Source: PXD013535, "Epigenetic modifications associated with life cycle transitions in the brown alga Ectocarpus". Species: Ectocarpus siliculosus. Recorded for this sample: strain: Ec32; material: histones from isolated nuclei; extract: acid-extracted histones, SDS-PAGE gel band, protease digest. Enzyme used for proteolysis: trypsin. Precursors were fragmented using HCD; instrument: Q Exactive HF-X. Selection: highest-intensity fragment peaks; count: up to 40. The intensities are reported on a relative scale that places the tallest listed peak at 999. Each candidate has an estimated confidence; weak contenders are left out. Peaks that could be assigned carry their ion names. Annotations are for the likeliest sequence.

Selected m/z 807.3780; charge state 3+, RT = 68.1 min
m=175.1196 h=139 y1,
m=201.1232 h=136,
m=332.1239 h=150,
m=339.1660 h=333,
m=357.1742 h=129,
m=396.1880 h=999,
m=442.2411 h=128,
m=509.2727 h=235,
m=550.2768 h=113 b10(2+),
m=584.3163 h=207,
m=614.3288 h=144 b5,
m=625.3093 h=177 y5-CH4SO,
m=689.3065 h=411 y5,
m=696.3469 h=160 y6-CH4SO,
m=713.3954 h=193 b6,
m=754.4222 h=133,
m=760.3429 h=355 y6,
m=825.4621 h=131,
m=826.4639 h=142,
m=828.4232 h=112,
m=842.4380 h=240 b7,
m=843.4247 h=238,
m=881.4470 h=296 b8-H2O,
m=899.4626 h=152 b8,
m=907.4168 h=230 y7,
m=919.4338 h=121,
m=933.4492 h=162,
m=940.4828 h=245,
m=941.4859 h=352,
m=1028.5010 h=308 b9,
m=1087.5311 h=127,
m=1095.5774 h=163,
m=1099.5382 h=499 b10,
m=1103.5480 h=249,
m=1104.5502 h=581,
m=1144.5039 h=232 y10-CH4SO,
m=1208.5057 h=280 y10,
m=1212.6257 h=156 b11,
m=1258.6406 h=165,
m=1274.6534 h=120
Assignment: RISQEVEGEALGDEFAGYM[+15.9949]FR (prob. 99%)
Chemical formula: C105H158N28O36S
Intensity explained: 43%
Cleavages seen: 11 of 20
Organism: Ectocarpus siliculosus
Measured neutral mass: 2419.112 Da